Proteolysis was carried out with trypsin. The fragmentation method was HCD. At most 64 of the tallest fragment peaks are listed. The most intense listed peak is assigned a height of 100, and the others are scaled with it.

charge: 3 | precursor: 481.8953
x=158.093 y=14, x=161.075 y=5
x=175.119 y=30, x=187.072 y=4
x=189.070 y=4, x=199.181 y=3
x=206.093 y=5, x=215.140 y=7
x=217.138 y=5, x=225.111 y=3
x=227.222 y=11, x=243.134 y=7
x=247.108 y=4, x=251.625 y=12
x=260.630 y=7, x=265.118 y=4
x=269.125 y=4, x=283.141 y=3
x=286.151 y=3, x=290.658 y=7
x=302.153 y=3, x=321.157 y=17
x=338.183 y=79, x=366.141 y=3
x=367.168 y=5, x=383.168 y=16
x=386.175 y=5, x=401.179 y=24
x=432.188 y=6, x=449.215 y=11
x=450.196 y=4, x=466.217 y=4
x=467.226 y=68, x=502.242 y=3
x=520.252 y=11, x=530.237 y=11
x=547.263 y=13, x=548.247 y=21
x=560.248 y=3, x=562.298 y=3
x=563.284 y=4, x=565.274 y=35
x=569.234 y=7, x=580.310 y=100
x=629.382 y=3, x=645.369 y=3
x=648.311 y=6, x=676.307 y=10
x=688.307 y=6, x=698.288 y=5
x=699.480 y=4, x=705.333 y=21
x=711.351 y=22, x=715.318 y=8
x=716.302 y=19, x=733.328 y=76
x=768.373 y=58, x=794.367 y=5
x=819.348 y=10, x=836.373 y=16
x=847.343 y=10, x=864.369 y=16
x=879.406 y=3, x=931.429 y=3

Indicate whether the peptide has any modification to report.
No modifications to list.

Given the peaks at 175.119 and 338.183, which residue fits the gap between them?
The spacing comes out at 163.064. That corresponds to tyrosine (Y), residue mass 163.063.

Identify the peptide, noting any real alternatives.
ERDFQGMLEYR
Confidence in the match: 0.99

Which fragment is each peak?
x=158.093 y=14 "y(1)-NH3", x=161.075 y=5 "internal GM-CO"
x=175.119 y=30 "y(1)", x=187.072 y=4 "none"
x=189.070 y=4 "internal GM", x=199.181 y=3 "none"
x=206.093 y=5 "none", x=215.140 y=7 "internal LE-CO"
x=217.138 y=5 "none", x=225.111 y=3 "y(3)-H2O²⁺"
x=227.222 y=11 "none", x=243.134 y=7 "internal LE"
x=247.108 y=4 "none", x=251.625 y=12 "none"
x=260.630 y=7 "none", x=265.118 y=4 "none"
x=269.125 y=4 "b(2)-NH3", x=283.141 y=3 "none"
x=286.151 y=3 "b(2)", x=290.658 y=7 "y(4)²⁺"
x=302.153 y=3 "internal GML", x=321.157 y=17 "y(2)-NH3"
x=338.183 y=79 "y(2)", x=366.141 y=3 "none"
x=367.168 y=5 "b(6)²⁺", x=383.168 y=16 "b(3)-H2O"
x=386.175 y=5 "none", x=401.179 y=24 "b(3)"
x=432.188 y=6 "none", x=449.215 y=11 "y(3)-H2O"
x=450.196 y=4 "y(3)-NH3", x=466.217 y=4 "none"
x=467.226 y=68 "y(3)", x=502.242 y=3 "none"
x=520.252 y=11 "a(4)", x=530.237 y=11 "b(4)-H2O"
x=547.263 y=13 "internal RDFQ", x=548.247 y=21 "b(4)"
x=560.248 y=3 "none", x=562.298 y=3 "y(4)-H2O"
x=563.284 y=4 "y(4)-NH3", x=565.274 y=35 "none"
x=569.234 y=7 "none", x=580.310 y=100 "y(4)"
x=629.382 y=3 "none", x=645.369 y=3 "none"
x=648.311 y=6 "a(5)", x=676.307 y=10 "b(5)"
x=688.307 y=6 "none", x=698.288 y=5 "none"
x=699.480 y=4 "none", x=705.333 y=21 "a(6)"
x=711.351 y=22 "y(5)", x=715.318 y=8 "b(6)-H2O"
x=716.302 y=19 "b(6)-NH3", x=733.328 y=76 "b(6)"
x=768.373 y=58 "y(6)", x=794.367 y=5 "none"
x=819.348 y=10 "none", x=836.373 y=16 "a(7)"
x=847.343 y=10 "b(7)-NH3", x=864.369 y=16 "b(7)"
x=879.406 y=3 "y(7)-NH3", x=931.429 y=3 "none"

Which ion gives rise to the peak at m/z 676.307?
The peak at m/z 676.307 is assigned to b(5), which represents the first 5 residues (ERDFQ), charge 1+.